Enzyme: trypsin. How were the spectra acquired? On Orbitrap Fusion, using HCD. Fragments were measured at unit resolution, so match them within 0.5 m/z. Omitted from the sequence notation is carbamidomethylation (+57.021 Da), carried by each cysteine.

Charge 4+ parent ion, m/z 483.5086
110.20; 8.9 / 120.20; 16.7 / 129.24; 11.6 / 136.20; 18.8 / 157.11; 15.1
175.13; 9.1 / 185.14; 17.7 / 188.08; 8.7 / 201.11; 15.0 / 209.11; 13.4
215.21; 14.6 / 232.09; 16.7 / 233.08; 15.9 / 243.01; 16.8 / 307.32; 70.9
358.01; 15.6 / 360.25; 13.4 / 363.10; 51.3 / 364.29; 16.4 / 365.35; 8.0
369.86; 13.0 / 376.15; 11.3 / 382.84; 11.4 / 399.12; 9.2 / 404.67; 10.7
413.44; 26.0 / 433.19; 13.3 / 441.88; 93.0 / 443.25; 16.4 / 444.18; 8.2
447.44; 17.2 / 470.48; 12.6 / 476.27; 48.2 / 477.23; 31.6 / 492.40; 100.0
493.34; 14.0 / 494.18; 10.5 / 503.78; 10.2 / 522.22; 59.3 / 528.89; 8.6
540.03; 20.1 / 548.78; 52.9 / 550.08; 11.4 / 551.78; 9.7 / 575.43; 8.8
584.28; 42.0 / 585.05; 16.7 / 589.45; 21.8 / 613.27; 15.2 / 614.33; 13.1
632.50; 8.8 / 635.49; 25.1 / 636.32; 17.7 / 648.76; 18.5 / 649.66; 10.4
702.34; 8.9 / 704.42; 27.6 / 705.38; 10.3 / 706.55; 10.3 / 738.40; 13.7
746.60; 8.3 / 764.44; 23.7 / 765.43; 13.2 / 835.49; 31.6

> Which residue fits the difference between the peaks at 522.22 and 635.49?
It works out to 113.27, which fits leucine or isoleucine (L/I) (residue mass 113.08).

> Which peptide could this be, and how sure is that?
HVDGLLEALTGPDGQRPR
Est. probability: 99%

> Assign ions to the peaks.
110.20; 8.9 ? / 120.20; 16.7 ? / 129.24; 11.6 ? / 136.20; 18.8 ? / 157.11; 15.1 y1-H2O
175.13; 9.1 y1 / 185.14; 17.7 ? / 188.08; 8.7 ? / 201.11; 15.0 ? / 209.11; 13.4 a2
215.21; 14.6 ? / 232.09; 16.7 ? / 233.08; 15.9 ? / 243.01; 16.8 ? / 307.32; 70.9 y5++
358.01; 15.6 ? / 360.25; 13.4 ? / 363.10; 51.3 ? / 364.29; 16.4 ? / 365.35; 8.0 ?
369.86; 13.0 ? / 376.15; 11.3 ? / 382.84; 11.4 b7++ / 399.12; 9.2 ? / 404.67; 10.7 ?
413.44; 26.0 y7++ / 433.19; 13.3 ? / 441.88; 93.0 y8++ / 443.25; 16.4 ? / 444.18; 8.2 ?
447.44; 17.2 ? / 470.48; 12.6 ? / 476.27; 48.2 ? / 477.23; 31.6 ? / 492.40; 100.0 y9++
493.34; 14.0 ? / 494.18; 10.5 ? / 503.78; 10.2 ? / 522.22; 59.3 b5 / 528.89; 8.6 ?
540.03; 20.1 ? / 548.78; 52.9 y10++ / 550.08; 11.4 ? / 551.78; 9.7 ? / 575.43; 8.8 ?
584.28; 42.0 y11++ / 585.05; 16.7 ? / 589.45; 21.8 ? / 613.27; 15.2 y5 / 614.33; 13.1 ?
632.50; 8.8 ? / 635.49; 25.1 b6 / 636.32; 17.7 ? / 648.76; 18.5 ? / 649.66; 10.4 ?
702.34; 8.9 ? / 704.42; 27.6 ? / 705.38; 10.3 ? / 706.55; 10.3 ? / 738.40; 13.7 ?
746.60; 8.3 ? / 764.44; 23.7 b7 / 765.43; 13.2 b7 13C / 835.49; 31.6 b8

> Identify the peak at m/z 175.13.
The ion y1 accounts for m/z 175.13: the last residue (R), charge 1+.

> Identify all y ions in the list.
y1, y5, y7, y8, y9, y10 and y11.

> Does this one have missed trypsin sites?
No site was missed.

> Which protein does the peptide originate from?
Ribosomal large subunit pseudouridine synthase D (KEC54_01135, A0AAX3WHK5), residues 256 to 273 (not unique: other genes encoding it, 1).